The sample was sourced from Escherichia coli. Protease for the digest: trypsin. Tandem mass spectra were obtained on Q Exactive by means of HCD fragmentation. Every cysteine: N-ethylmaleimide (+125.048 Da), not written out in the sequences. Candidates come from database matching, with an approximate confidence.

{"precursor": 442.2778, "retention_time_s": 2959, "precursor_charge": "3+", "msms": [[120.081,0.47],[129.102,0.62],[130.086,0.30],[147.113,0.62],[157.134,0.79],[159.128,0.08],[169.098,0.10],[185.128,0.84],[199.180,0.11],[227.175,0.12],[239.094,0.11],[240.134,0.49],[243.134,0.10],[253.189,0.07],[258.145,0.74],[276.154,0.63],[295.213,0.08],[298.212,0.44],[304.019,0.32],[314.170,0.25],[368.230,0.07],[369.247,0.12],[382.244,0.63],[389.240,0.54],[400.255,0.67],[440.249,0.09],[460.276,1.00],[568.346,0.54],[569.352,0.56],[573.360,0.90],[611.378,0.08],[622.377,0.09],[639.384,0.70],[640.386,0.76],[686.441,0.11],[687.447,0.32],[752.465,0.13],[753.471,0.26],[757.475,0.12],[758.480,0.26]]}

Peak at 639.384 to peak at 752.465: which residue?
gap=113.081; residue=leucine or isoleucine (L/I); residue mass=113.084

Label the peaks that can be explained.
* 147.113 = y(1) +K
* 276.154 = y(2) +E
* 389.240 = y(3) +L
* 460.276 = y(4) +A
* 573.360 = y(5) +L
* 686.441 = y(6) +I
* 757.475 = y(7) +A
* 400.255 = b(4)
* 568.346 = b(6) +PA
* 639.384 = b(7) +A
* 752.465 = b(8) +I
* 129.102 = y(1)-H2O
* 130.086 = y(1)-NH3
* 258.145 = y(2)-H2O
* 295.213 = b(3)-H2O
* 382.244 = b(4)-H2O
* 157.134 = AL-CO internal
* 169.098 = PA internal
* 185.128 = AL internal
* 199.180 = IL-CO internal
* 227.175 = IL internal
* 240.134 = PAA internal
* 243.134 = LE internal
* 298.212 = AIL internal
* 314.170 = ALE internal
* 369.247 = AAIL internal

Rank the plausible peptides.
1. KALSPAAILALEK, 99%

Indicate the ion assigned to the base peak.
m/z 460.276 is due to y(4), that is, the last 4 residues (ALEK), charge 1+.

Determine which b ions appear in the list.
b4, b6, b7 and b8.

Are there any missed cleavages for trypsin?
The enzyme failed to cut after K1, giving a count of 1.

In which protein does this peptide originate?
Probable zinc protease PqqL (pqqL, P31828), residues 470 to 482.